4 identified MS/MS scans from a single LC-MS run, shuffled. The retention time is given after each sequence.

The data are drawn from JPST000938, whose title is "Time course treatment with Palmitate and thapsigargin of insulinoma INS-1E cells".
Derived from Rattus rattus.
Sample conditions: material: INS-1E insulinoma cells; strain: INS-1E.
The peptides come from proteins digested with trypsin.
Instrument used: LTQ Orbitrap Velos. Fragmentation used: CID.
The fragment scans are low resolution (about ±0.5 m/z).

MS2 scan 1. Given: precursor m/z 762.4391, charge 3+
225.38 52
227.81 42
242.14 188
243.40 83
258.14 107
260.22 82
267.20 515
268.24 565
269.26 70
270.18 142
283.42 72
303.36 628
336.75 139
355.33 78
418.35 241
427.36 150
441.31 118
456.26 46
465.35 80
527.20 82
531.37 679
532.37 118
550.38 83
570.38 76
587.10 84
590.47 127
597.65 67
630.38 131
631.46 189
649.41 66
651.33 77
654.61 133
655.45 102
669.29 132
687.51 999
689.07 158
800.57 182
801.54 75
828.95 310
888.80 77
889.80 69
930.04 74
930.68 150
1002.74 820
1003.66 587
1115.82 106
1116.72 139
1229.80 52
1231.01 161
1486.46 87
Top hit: (+304.21)-AVDEAVILLQEIGVLDQR - 99%
Fragment annotation: 303.36 y(2) | 418.35 y(3) | 531.37 y(4) | 630.38 y(5) | 687.51 y(6) | 800.57 y(7) | 465.35 y(8)^2 | 590.47 b(3) | 1002.74 b(7) | 1115.82 b(8) | 828.95 b(13)^2 | 532.37 y(4) M+1 | 801.54 y(7) M+1 | 1003.66 b(7) M+1
Recorded at 61.3 min

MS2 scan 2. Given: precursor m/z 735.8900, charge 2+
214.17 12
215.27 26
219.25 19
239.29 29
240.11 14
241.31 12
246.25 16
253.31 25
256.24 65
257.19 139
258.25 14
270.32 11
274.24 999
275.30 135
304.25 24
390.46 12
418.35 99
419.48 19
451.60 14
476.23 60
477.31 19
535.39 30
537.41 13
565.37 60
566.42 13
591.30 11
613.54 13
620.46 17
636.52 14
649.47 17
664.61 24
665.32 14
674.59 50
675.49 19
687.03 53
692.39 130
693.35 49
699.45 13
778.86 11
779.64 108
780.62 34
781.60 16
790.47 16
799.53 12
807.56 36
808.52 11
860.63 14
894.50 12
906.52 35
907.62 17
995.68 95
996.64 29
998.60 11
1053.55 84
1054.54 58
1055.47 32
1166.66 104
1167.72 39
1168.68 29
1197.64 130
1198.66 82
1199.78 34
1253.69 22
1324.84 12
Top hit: (+304.21)-LFVDTDSDVR - 99%
Fragment annotation: 274.24 y(2) | 476.23 y(4) | 692.39 y(6) | 906.52 y(8) | 1053.55 y(9) | 418.35 b(1) | 565.37 b(2) | 664.61 b(3) | 779.64 b(4) | 995.68 b(6) | 1197.64 b(8) | 256.24 y(2)-H2O | 257.19 y(2)-NH3 | 419.48 b(1) M+1 | 477.31 y(4) M+1 | 566.42 b(2) M+1 | 693.35 y(6) M+1 | 780.62 b(4) M+1 | 907.62 y(8) M+1 | 996.64 b(6) M+1 | 1054.54 y(9) M+1 | 1198.66 b(8) M+1
Recorded at 39.4 min

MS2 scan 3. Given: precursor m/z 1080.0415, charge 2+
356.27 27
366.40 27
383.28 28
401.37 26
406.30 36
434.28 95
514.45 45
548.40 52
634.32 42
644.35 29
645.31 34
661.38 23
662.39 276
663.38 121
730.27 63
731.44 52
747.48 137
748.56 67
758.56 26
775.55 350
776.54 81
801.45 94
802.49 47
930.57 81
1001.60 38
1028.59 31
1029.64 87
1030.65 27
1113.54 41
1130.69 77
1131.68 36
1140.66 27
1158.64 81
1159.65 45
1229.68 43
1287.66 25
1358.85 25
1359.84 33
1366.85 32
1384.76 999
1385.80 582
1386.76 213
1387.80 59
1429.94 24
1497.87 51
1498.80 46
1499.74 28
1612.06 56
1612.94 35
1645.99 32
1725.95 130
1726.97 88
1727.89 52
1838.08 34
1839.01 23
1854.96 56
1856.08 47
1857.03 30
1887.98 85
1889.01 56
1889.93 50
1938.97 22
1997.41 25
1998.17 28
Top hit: (+304.21)-ENNIPEEVEASELEPR - 99%
Fragment annotation: 401.37 y(3) | 514.45 y(4) | 801.45 y(7) | 930.57 y(8) | 1029.64 y(9) | 1158.64 y(10) | 1287.66 y(11) | 1384.76 y(12) | 1497.87 y(13) | 1725.95 y(15) | 434.28 b(1) | 548.40 b(2) | 662.39 b(3) | 775.55 b(4) | 1001.60 b(6) | 1130.69 b(7) | 1229.68 b(8) | 1358.85 b(9) | 1429.94 b(10) | 1645.99 b(12) | 1887.98 b(14) | 383.28 y(3)-H2O | 1140.66 y(10)-H2O | 1366.85 y(12)-H2O | 645.31 b(3)-NH3 | 758.56 b(4)-NH3 | 1113.54 b(7)-NH3 | 406.30 a(1) | 634.32 a(3) | 747.48 a(4) | 663.38 b(3) M+1 | 776.54 b(4) M+1 | 802.49 y(7) M+1 | 1030.65 y(9) M+1 | 1131.68 b(7) M+1 | 1159.65 y(10) M+1 | 1385.80 y(12) M+1 | 1726.97 y(15) M+1 | 1889.01 b(14) M+1
Recorded at 40.9 min

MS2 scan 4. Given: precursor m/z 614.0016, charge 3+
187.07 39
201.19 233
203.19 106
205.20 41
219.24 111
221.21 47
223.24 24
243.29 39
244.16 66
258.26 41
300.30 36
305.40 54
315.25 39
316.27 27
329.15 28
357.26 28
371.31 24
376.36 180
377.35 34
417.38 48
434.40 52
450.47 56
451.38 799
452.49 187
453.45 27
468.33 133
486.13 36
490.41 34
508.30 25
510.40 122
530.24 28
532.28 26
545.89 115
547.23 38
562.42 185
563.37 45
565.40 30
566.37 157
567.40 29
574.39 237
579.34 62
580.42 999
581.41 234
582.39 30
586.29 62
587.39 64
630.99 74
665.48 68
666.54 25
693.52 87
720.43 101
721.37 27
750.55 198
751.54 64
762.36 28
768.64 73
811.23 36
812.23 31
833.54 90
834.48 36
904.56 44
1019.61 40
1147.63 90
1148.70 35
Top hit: (+304.21)-ANDDLADAGLEK(+304.21) - 99%
Fragment annotation: 451.38 y(1) | 580.42 y(2) | 693.52 y(3) | 750.55 y(4) | 376.36 b(1) | 490.41 b(2) | 720.43 b(4) | 833.54 b(5) | 904.56 b(6) | 1019.61 b(7) | 510.40 b(7)^2 | 545.89 b(8)^2 | 1147.63 b(9) | 574.39 b(9)^2 | 630.99 b(10)^2 | 434.40 y(1)-NH3 | 562.42 y(2)-H2O | 587.39 b(3)-H2O | 377.35 b(1) M+1 | 452.49 y(1) M+1 | 581.41 y(2) M+1 | 721.37 b(4) M+1 | 751.54 y(4) M+1 | 834.48 b(5) M+1 | 1148.70 b(9) M+1
Recorded at 35.0 min